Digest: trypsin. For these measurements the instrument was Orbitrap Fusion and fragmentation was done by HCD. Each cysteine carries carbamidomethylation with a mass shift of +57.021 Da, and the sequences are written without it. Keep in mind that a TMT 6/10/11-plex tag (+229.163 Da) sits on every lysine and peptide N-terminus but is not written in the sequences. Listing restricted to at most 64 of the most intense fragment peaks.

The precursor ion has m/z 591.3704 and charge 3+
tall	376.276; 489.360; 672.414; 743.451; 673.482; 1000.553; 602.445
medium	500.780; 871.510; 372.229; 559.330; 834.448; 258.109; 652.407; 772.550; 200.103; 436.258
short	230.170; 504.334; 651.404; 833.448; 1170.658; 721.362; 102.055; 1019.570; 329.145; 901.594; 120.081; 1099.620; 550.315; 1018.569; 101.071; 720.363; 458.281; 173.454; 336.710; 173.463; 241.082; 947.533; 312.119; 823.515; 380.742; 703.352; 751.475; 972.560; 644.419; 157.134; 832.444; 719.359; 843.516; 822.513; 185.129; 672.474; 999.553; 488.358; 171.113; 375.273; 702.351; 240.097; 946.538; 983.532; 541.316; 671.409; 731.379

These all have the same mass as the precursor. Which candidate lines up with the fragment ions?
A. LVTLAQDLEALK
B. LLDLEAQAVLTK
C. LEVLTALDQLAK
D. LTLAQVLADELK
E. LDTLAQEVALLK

E
b and y ions matched in the spectrum: 2 for A, 1 for B, 1 for C, 2 for D and 14 for E.

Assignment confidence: 99%
Fragment ions: y1 (376.276); y2 (489.360); y3 (602.445); y4 (673.482); y5 (772.550); y6 (901.594); b2 (458.281); b3 (559.330); b4 (672.414); b5 (743.451); b6 (871.510); b7 (1000.553); b8 (1099.620); b9 (1170.658); b3-H2O (541.316); b7-NH3 (983.532); a4 (644.419); a6 (843.516); a7 (972.560); LA-CO internal (157.134); VA internal (171.113); LA internal (185.129); AQ internal (200.103); QE-H2O internal (240.097); QE internal (258.109); AQE internal (329.145); imm Q (101.071); imm E (102.055); cleaved tag (230.170)